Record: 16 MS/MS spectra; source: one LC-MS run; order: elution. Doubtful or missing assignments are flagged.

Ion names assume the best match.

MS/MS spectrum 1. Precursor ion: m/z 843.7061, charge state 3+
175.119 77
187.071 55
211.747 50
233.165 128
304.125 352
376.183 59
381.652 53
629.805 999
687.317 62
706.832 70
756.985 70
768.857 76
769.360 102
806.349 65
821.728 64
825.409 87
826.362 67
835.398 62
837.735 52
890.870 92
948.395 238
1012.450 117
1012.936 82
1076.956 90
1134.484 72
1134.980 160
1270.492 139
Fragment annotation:
| m/z | ion |
|---|---|
| 175.119 | y1 +R |
| 629.805 | y10++ |
| 687.317 | y11++ +D |
| 768.857 | y12++ +Y |
| 826.362 | y13++ +D |
| 1012.450 | y16++ +KDE |
| 1076.956 | y17++ +E |
| 1134.484 | y18++ +D |
| 376.183 | b3 +LFD |
| 1270.492 | b10 |
| 890.870 | b14++ |
| 948.395 | b15++ +D |
| 1012.936 | b16++ +E |
| 233.165 | a2 |
| 769.360 | y12++ isotope |
| 1134.980 | y18++ isotope |
Possible identities:
1. LFDEKDEDYDPQERDEEISR with an M+1 precursor (99%)

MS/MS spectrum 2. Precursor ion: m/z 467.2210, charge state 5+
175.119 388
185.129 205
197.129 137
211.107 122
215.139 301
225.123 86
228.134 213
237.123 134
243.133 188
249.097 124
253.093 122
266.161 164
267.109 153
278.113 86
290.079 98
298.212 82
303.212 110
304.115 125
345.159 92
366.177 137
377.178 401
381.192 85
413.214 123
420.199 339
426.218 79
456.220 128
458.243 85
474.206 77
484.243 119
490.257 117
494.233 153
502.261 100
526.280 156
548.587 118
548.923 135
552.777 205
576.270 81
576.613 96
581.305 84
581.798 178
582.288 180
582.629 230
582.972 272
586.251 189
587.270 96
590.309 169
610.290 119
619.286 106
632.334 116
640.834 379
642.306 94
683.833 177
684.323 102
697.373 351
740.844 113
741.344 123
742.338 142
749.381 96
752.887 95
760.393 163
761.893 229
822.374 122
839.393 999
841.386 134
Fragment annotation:
| m/z | ion |
|---|---|
| 175.119 | y1 +R |
| 426.218 | y3 +NH |
| 586.251 | y4 +C(cam) |
| 742.338 | y6 +GV |
| 839.393 | y7 +P |
| 420.199 | y7++ |
| 484.243 | y8++ +K |
| 552.777 | y9++ +H |
| 610.290 | y10++ +D |
| 456.220 | y11+++ +F |
| 740.844 | y12++ +N |
| 494.233 | y12+++ |
| 822.374 | y13++ +Y |
| 548.587 | y13+++ |
| 185.129 | b2 +IA |
| 298.212 | b3 +L |
| 458.243 | b4 +C(cam) |
| 345.159 | internal-ALC(cam) |
| 548.923 | y13+++ isotope |
| 741.344 | y12++ isotope |
Possible identities:
1. IALC(cam)ETYNFDHKPGVC(cam)NHR with an M+1 precursor (99%)

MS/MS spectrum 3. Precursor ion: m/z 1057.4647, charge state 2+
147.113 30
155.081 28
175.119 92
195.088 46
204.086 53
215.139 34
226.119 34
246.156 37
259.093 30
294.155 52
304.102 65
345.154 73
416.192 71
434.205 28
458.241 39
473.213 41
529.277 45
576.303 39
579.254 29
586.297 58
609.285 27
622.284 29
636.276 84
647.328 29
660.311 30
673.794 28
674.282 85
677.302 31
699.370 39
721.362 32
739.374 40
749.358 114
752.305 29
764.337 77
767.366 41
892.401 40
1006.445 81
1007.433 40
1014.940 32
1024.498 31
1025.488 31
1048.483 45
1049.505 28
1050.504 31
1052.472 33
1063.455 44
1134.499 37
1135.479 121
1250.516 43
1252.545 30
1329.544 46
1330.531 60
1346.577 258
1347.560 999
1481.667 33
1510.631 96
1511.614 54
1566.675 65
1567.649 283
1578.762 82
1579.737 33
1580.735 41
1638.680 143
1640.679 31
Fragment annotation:
| m/z | ion |
|---|---|
| 175.119 | y1 +R |
| 246.156 | y2 +A |
| 677.302 | y6 |
| 764.337 | y7 +S |
| 892.401 | y8 +Q |
| 1006.445 | y9 +N |
| 1135.479 | y10 +E |
| 1250.516 | y11 +D |
| 1347.560 | y12 +P |
| 674.282 | y12++ |
| 1510.631 | y13 +Y |
| 1567.649 | y14 +G |
| 1638.680 | y15 +A |
| 767.366 | b8 |
| 1329.544 | y12-H2O |
| 1330.531 | y12-NH3 |
| 458.241 | b5-H2O |
| 529.277 | b6-H2O |
| 586.297 | b7-H2O |
| 749.358 | b8-H2O |
| 739.374 | a8 |
Possible identities:
1. IGFGTAGYPDENQSC(cam)GN(deam)VAR (90%)

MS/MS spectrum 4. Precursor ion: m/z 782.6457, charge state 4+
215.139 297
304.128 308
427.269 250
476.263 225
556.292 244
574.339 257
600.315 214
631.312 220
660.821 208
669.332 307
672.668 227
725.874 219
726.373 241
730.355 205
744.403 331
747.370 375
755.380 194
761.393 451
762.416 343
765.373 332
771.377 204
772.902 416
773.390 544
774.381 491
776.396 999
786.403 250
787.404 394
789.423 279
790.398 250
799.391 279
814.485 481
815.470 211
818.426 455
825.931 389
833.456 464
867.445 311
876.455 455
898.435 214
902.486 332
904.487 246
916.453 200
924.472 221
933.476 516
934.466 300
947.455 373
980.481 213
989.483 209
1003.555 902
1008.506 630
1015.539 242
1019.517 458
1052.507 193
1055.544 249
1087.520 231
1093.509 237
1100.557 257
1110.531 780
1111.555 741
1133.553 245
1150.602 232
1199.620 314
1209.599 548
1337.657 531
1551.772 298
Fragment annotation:
| m/z | ion |
|---|---|
| 476.263 | y4 |
| 761.393 | y6 +ER |
| 818.426 | y7 +G |
| 947.455 | y8 +E |
| 1110.531 | y9 +Y |
| 1209.599 | y10 +V |
| 1337.657 | y11 +Q |
| 669.332 | y11++ |
| 725.874 | y12++ +I |
| 1551.772 | y13 +T |
| 776.396 | y13++ |
| 825.931 | y14++ +V |
| 876.455 | y15++ +T |
| 933.476 | y16++ +N |
| 765.373 | y20+++ |
| 427.269 | b4 |
| 574.339 | b5 +F |
| 762.416 | b7 +ST |
| 833.456 | b8 +A |
| 904.487 | b9 +A |
| 1019.517 | b10 +D |
| 1133.553 | b11 +N |
| 631.312 | b12++ +Q |
| 1093.509 | y9-NH3 |
| 660.821 | y11-NH3++ |
| 867.445 | y15-H2O++ |
| 924.472 | y16-H2O++ |
| 744.403 | b7-H2O |
| 730.355 | b14-NH3++ |
| 215.139 | internal-TI |
| 726.373 | y12++ isotope |
Possible identities:
1. KAQVFSTAADNQNTVTIQVYEGERPMTK with an M+1 precursor (98%)

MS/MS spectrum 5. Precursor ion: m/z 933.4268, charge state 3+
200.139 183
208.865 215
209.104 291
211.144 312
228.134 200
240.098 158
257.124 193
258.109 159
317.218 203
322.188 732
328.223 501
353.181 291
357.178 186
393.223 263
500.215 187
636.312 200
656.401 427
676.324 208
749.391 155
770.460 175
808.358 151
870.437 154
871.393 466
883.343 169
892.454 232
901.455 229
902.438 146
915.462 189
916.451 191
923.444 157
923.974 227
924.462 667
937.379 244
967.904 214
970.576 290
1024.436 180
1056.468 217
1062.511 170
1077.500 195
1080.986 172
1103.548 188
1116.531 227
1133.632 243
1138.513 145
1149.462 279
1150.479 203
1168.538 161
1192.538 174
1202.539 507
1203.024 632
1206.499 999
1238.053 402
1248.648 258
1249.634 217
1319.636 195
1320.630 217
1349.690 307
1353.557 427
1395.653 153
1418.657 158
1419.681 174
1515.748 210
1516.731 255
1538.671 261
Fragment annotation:
| m/z | ion |
|---|---|
| 808.358 | y6 |
| 937.379 | y7 +E |
| 1149.462 | y9 +PD |
| 1206.499 | y10 +G |
| 1353.557 | y11 +F |
| 967.904 | y16++ |
| 1024.436 | y17++ +I |
| 1080.986 | y18++ +I |
| 1138.513 | y19++ +D |
| 1202.539 | y21++ +GA |
| 1238.053 | y22++ +A |
| 871.393 | y23+++ +H |
| 322.188 | b3 +LAH |
| 393.223 | b4 +A |
| 636.312 | b7 +GAD |
| 749.391 | b8 +I |
| 357.178 | internal-GADI |
Possible identities:
1. LAHAGADIIGINC(cam)HFGPDEC(cam)IEAC(cam)R with an M+2 precursor (90%)

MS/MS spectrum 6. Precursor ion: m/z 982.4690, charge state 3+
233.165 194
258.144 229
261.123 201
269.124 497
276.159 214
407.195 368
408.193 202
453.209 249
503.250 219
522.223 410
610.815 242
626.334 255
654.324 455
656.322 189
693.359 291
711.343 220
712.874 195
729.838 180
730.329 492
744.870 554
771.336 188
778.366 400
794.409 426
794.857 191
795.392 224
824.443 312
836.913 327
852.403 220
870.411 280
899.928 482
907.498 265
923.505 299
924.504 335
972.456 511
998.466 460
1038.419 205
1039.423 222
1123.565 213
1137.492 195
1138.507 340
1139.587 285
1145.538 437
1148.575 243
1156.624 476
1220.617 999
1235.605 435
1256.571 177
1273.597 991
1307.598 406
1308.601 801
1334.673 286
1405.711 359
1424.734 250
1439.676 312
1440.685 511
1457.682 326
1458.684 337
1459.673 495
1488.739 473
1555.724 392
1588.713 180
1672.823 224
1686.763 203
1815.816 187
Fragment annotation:
| m/z | ion |
|---|---|
| 693.359 | y7 |
| 794.409 | y8 +T |
| 907.498 | y9 +L |
| 1123.565 | y11 +SE |
| 1220.617 | y12 +P |
| 610.815 | y12++ |
| 1334.673 | y13 +N |
| 1488.739 | y15 +PG |
| 744.870 | y15++ |
| 1672.823 | y17 +PS |
| 836.913 | y17++ |
| 771.336 | b7 |
| 870.411 | b8 +V |
| 998.466 | b9 +Q |
| 1145.538 | b10 +F |
| 1273.597 | b11 +Q |
| 1457.682 | b13 +PS |
| 1156.624 | y12-CH4SO |
| 1424.734 | y15-CH4SO |
| 712.874 | y15-CH4SO++ |
| 852.403 | b8-H2O |
| 1256.571 | b11-NH3 |
| 1439.676 | b13-H2O |
| 233.165 | a2 |
| 269.124 | internal-PGN |
| 453.209 | internal-PSPGN |
| 1440.685 | b13-H2O isotope |
| 1458.684 | b13 isotope |
Possible identities:
1. FLNN(deam)GHSVQFQPSPGNPSELTGGM(ox)LTAK (75%)
2. FLN(deam)NGHSVQFQPSPGNPSELTGGM(ox)LTAK (10%)

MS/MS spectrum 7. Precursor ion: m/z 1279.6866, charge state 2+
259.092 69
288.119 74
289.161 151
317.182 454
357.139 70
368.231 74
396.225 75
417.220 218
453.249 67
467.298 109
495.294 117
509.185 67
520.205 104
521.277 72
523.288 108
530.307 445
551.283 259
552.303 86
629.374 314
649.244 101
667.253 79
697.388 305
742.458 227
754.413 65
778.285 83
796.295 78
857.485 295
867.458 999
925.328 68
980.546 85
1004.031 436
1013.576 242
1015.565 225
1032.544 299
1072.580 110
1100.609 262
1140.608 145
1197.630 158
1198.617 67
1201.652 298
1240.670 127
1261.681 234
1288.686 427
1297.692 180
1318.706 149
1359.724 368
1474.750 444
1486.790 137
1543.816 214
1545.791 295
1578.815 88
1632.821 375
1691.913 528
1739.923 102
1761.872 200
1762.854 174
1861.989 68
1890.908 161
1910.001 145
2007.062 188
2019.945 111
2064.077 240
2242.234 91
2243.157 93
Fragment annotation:
| m/z | ion |
|---|---|
| 317.182 | y3 +P(ox)GK |
| 697.388 | y7 |
| 754.413 | y8 +G |
| 867.458 | y9 +P(ox) |
| 980.546 | y10 +L |
| 1261.681 | y13 +PP(ox)A |
| 1318.706 | y14 +G |
| 1486.790 | y16 +PA |
| 1543.816 | y17 +G |
| 1739.923 | y19 +PV |
| 1910.001 | y21 +P(ox)G |
| 1015.565 | b12 |
| 1072.580 | b13 +G |
| 1240.670 | b15 +PA |
| 1297.692 | b16 +G |
| 1578.815 | b19 +PP(ox)A |
| 1691.913 | b20 +L |
| 1861.989 | b22 +P(ox)G |
| 521.277 | internal-P(ox)GPVGP |
| 551.283 | internal-P(ox)GPP(ox)GI |
Possible identities:
1. GPAGPVGLP(ox)GPVGPAGPP(ox)ALP(ox)GPP(ox)GIP(ox)GK (40%)

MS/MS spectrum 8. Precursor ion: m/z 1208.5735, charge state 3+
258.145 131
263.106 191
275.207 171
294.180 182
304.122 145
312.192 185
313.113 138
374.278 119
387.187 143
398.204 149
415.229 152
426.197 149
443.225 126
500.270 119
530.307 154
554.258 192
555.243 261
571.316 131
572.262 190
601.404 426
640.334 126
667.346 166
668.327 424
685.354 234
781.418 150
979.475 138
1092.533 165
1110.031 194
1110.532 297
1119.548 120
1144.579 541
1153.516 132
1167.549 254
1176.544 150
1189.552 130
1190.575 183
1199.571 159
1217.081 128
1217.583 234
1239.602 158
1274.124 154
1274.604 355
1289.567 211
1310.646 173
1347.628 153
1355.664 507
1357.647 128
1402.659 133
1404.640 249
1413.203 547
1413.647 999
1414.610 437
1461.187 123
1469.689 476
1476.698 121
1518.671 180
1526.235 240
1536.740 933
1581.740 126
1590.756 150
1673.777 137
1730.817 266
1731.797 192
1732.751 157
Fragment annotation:
| m/z | ion |
|---|---|
| 275.207 | y2 +KK |
| 374.278 | y3 +V |
| 601.404 | y6 +GAV |
| 1092.533 | y10 |
| 1239.602 | y11 +F |
| 1310.646 | y12 +A |
| 1536.740 | y14 +PE |
| 1673.777 | y15 +H |
| 1730.817 | y16 +G |
| 979.475 | y18++ +NL |
| 1110.031 | y20++ +NF |
| 1167.549 | y21++ +D |
| 1217.081 | y22++ +V |
| 1469.689 | y26++ |
| 1526.235 | y27++ +L |
| 1590.756 | y28++ +E |
| 443.225 | b5 |
| 572.262 | b6 +E |
| 685.354 | b7 +L |
| 1190.575 | b11 |
| 1461.187 | y26-NH3++ |
| 1581.740 | y28-H2O++ |
| 313.113 | b4-NH3 |
| 426.197 | b5-NH3 |
| 554.258 | b6-H2O |
| 555.243 | b6-NH3 |
| 667.346 | b7-H2O |
| 668.327 | b7-NH3 |
| 781.418 | b8-NH3 |
| 415.229 | a5 |
| 258.145 | internal-SGL |
| 387.187 | internal-SGLE |
| 1110.532 | y20++ isotope |
| 1217.583 | y22++ isotope |
Possible identities:
1. ANSGLELIDYNVDNFNLGHPEAFC(cam)SEDGAVVKK with an M+1 precursor (98%)

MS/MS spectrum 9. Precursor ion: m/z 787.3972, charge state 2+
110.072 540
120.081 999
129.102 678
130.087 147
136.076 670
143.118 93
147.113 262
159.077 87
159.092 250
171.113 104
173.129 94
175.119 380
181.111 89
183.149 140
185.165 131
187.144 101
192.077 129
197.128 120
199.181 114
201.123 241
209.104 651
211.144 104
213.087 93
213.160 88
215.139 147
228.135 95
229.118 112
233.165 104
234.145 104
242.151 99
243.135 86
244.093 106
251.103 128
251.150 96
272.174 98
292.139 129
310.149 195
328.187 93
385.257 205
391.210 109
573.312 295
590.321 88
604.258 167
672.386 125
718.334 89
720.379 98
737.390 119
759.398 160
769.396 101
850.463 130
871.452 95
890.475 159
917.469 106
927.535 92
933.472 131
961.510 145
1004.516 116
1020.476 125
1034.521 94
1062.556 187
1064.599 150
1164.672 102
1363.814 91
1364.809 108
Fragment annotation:
| m/z | ion |
|---|---|
| 175.119 | y1 +R |
| 385.257 | y3 +PL |
| 890.475 | y7 |
| 961.510 | y8 +A |
| 1062.556 | y9 +T |
| 120.081 | immonium F |
Possible identities:
1. ESFFTATQFEPLR with an M+1 precursor (60%)
2. PM(ox)PTPQRRESGSSK (5%)

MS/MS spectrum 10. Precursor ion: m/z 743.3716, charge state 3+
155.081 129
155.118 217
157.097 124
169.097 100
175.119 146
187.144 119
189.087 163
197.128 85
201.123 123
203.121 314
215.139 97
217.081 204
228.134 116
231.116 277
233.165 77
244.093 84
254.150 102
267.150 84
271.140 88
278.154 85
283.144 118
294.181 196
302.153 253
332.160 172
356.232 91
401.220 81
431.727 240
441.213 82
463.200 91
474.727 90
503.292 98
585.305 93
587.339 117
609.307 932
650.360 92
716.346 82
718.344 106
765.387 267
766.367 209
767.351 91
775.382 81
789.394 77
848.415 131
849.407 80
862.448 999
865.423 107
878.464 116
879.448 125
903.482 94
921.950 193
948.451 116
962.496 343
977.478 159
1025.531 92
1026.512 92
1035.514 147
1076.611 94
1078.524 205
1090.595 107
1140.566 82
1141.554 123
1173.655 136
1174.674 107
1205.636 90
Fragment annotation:
| m/z | ion |
|---|---|
| 294.181 | y2 +FK |
| 962.496 | y8 |
| 1090.595 | y9 +K |
| 848.415 | y14++ |
| 921.950 | y15++ +F |
| 1035.514 | y18++ +GGI |
| 157.097 | b2 +GV |
| 271.140 | b4 +GG |
| 766.367 | y13-NH3++ |
| 1026.512 | y18-H2O++ |
| 775.382 | b8-H2O |
| 716.346 | b14-NH3++ |
Possible identities:
1. GVGGIFFDDLDKPSQDQIFK with an M+2 precursor (90%)

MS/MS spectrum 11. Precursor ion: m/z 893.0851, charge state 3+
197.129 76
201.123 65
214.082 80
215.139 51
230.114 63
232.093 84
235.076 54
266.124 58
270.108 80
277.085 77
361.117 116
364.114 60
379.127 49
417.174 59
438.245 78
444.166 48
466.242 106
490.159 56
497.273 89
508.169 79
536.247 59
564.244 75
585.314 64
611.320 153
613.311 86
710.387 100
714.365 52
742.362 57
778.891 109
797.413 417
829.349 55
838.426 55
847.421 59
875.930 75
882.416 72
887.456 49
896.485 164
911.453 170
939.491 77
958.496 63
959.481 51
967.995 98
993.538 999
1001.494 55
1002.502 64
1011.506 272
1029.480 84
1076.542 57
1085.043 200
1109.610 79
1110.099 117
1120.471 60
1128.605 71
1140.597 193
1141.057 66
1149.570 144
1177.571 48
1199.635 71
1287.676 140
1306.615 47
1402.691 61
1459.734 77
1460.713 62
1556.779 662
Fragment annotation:
| m/z | ion |
|---|---|
| 611.320 | y5 |
| 710.387 | y6 +V |
| 797.413 | y7 +S |
| 896.485 | y8 +V |
| 993.538 | y9 +P |
| 497.273 | y9++ |
| 1140.597 | y10 +F |
| 1287.676 | y11 +F |
| 1402.691 | y12 +D |
| 1459.734 | y13 +G |
| 1556.779 | y14 +P |
| 778.891 | y14++ |
| 847.421 | y15++ +H |
| 875.930 | y16++ +G |
| 911.453 | y17++ +A |
| 967.995 | y18++ +I |
| 1011.506 | y19++ +S |
| 1085.043 | y20++ +F |
| 1149.570 | y21++ +E |
| 232.093 | b3 +SGS |
| 379.127 | b4 +M(ox) |
| 508.169 | b5 +E |
| 1120.471 | b11 |
| 838.426 | y15-H2O++ |
| 959.481 | y18-NH3++ |
| 1002.502 | y19-H2O++ |
| 1076.542 | y20-NH3++ |
| 1141.057 | y21-NH3++ |
| 214.082 | b3-H2O |
| 361.117 | b4-H2O |
| 490.159 | b5-H2O |
| 197.129 | internal-PV |
| 201.123 | internal-SI |
| 235.076 | internal-SM(ox) |
| 266.124 | internal-AGH |
| 270.108 | internal-PGD |
| 277.085 | internal-M(ox)E |
| 417.174 | internal-PGDF |
| 564.244 | internal-PGDFF |
Possible identities:
1. SGSM(ox)EFSIAGHPGDFFPVSVTFTSR with an M+1 precursor (99%)

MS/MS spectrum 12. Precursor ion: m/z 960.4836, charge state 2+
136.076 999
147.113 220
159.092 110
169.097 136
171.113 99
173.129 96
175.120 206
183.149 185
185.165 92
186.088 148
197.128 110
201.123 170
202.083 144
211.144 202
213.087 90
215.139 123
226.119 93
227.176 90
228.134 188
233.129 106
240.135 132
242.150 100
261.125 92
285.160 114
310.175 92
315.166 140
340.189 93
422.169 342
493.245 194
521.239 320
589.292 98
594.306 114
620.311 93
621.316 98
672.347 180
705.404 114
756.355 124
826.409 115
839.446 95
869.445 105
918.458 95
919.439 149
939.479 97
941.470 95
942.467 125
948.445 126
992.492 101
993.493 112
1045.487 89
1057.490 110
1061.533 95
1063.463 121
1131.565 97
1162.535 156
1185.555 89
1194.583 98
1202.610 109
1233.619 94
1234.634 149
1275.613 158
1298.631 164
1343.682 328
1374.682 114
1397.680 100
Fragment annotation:
| m/z | ion |
|---|---|
| 147.113 | y1 +K |
| 756.355 | y7 |
| 869.445 | y8 +L |
| 1131.565 | y10 +YV |
| 1202.610 | y11 +A |
| 228.134 | b2 +LN |
| 136.076 | immonium Y |
| 159.092 | immonium W |
Possible identities:
1. LNFWGVAYVLPDDANPK with an M+1 precursor (65%)
2. LN(deam)FWGVAYVLPDDANPK (5%)

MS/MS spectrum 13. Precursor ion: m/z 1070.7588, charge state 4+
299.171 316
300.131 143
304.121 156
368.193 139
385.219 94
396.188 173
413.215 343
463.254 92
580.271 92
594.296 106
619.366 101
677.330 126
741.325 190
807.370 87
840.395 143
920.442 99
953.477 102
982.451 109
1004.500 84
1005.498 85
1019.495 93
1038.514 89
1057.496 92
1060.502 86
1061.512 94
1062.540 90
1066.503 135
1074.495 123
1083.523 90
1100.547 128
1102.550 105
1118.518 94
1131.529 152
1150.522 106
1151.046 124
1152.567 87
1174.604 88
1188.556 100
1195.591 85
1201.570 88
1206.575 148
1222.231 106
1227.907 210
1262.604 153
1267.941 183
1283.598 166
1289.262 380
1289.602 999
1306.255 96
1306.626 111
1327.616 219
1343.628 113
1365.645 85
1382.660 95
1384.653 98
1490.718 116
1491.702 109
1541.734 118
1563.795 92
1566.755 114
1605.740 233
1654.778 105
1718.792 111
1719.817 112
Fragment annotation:
| m/z | ion |
|---|---|
| 463.254 | y4 |
| 594.296 | y5 +M |
| 741.325 | y6 +M(ox) |
| 840.395 | y7 +V |
| 953.477 | y8 +L |
| 1100.547 | y9 +F |
| 1343.628 | y11 +NE |
| 1490.718 | y12 +F |
| 1605.740 | y13 +D |
| 1718.792 | y14 +I |
| 1057.496 | y18++ |
| 1150.522 | y20++ +AD |
| 1227.907 | y32+++ |
| 1289.262 | y34+++ +PS |
| 299.171 | b3 +LGQ |
| 413.215 | b4 +N |
| 1152.567 | b11 |
| 1719.817 | b31++ |
| 1083.523 | y9-NH3 |
| 1541.734 | y13-CH4SO |
| 1118.518 | y20-CH4SO++ |
| 396.188 | b4-NH3 |
| 580.271 | b6-NH3 |
| 677.330 | b7-NH3 |
| 1005.498 | b10-H2O |
| 1074.495 | b20-NH3++ |
| 1131.529 | b21-NH3++ |
| 1654.778 | b30-NH3++ |
| 385.219 | a4 |
| 300.131 | internal-GQN |
| 1289.602 | y34+++ isotope |
Possible identities:
1. LGQNPSPSELEDLIRDVDADNSGHIDFNEFLVM(ox)MSQTK with an M+2 precursor (75%)
2. LGQNPSPSELEDLIRDVDADNSGHIDFNEFLVMM(ox)SQTK with an M+2 precursor (15%)

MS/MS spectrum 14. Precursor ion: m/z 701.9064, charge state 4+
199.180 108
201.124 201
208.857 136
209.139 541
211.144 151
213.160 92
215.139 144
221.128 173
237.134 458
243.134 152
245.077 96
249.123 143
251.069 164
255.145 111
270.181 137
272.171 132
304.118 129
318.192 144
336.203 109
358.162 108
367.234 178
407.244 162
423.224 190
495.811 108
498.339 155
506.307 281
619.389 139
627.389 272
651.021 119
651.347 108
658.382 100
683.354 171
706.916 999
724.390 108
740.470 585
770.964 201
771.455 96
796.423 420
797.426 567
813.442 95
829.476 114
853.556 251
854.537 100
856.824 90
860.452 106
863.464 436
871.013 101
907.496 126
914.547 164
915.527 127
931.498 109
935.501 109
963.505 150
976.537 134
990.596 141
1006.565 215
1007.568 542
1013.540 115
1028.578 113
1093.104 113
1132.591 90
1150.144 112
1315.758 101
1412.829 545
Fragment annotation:
| m/z | ion |
|---|---|
| 272.171 | y2 +PR |
| 498.339 | y4 +LL |
| 627.389 | y5 +E |
| 740.470 | y6 +L |
| 853.556 | y7 +L |
| 990.596 | y8 +H |
| 495.811 | y8++ |
| 1315.758 | y11 +PLD |
| 658.382 | y11++ |
| 1412.829 | y12 +P |
| 706.916 | y12++ |
| 770.964 | y13++ +K |
| 871.013 | y15++ +SL |
| 914.547 | y16++ +S |
| 1028.578 | y18++ +DL |
| 1093.104 | y19++ +E |
| 237.134 | b2 +HV |
| 336.203 | b3 +V |
| 407.244 | b4 +A |
| 506.307 | b5 +V |
| 619.389 | b6 +L |
| 863.464 | b8 +ED |
| 976.537 | b9 +L |
| 907.496 | b17++ |
| 651.021 | b18+++ +H |
| 255.145 | y2-NH3 |
| 318.192 | b3-H2O |
| 423.224 | b8-H2O++ |
| 1132.591 | b11-H2O |
| 209.139 | a2 |
| 201.124 | internal-LS |
| 211.144 | internal-PL |
| 213.160 | internal-VL |
| 215.139 | internal-LE-CO |
| 243.134 | internal-LE |
| 245.077 | internal-ED |
| 270.181 | internal-VVA |
| 358.162 | internal-LED |
Possible identities:
1. HVVAVLEDLSSLKPPLDHLLELLPR with an M+1 precursor (99%)

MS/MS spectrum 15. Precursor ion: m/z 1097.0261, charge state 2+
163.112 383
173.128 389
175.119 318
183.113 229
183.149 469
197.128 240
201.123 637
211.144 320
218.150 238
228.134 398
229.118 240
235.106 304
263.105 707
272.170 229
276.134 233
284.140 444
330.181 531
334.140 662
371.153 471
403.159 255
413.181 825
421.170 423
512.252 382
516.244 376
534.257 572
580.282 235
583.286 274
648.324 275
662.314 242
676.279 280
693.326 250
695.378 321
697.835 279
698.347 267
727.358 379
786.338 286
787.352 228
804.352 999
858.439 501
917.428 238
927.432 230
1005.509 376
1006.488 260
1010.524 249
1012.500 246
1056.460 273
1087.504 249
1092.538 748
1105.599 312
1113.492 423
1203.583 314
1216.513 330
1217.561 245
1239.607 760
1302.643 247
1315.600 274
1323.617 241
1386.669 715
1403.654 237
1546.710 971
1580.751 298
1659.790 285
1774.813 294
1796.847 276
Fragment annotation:
| m/z | ion |
|---|---|
| 218.150 | y2 +AK |
| 695.378 | y6 |
| 858.439 | y7 +Y |
| 1005.509 | y8 +F |
| 1092.538 | y9 +S |
| 1239.607 | y10 +F |
| 1386.669 | y11 +F |
| 1546.710 | y12 +C(cam) |
| 1659.790 | y13 +I |
| 1774.813 | y14 +D |
| 201.123 | b2 +LS |
| 534.257 | b5 +FAD |
| 183.113 | b2-H2O |
| 330.181 | b3-H2O |
| 516.244 | b5-H2O |
| 173.128 | a2 |
| 334.140 | internal-FAD |
| 421.170 | internal-SFAD |
Possible identities:
1. LSFADIC(cam)FFSFYNSYIAK (99%)

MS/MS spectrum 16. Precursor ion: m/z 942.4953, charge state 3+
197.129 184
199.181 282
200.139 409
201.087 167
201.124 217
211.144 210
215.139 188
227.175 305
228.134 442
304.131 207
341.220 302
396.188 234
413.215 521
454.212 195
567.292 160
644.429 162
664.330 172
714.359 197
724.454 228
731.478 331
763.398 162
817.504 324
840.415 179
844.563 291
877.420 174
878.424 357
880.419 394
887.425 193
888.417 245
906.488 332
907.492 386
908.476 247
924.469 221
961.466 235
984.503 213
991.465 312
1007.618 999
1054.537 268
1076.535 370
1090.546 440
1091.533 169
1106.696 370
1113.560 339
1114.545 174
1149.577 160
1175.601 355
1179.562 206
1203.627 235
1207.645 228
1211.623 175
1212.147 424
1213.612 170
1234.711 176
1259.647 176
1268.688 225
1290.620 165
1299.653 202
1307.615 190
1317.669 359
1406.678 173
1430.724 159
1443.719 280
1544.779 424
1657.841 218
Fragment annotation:
| m/z | ion |
|---|---|
| 644.429 | y6 |
| 731.478 | y7 +S |
| 844.563 | y8 +I |
| 1007.618 | y9 +Y |
| 1106.696 | y10 +V |
| 413.215 | b5 |
| 880.419 | b10 |
| 1076.535 | b12 +PV |
| 1175.601 | b13 +V |
| 1290.620 | b14 +D |
| 396.188 | b5-NH3 |
Possible identities:
1. GVGQAPPSDAPVVDTAEQVYISSLALLK (90%)

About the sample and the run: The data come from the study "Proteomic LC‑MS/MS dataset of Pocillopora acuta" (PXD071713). The sample derives from Pocillopora acuta. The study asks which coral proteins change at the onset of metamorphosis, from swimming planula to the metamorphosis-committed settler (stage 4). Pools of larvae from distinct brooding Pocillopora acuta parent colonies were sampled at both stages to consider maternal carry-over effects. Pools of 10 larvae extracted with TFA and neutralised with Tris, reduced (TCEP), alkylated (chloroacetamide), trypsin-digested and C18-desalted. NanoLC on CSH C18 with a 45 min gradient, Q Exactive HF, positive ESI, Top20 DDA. Experimental condition: material: whole larvae (pool of 10); time: stage 4 settler. Protease used: trypsin. Recorded with HCD fragmentation (instrument: Q Exactive HF).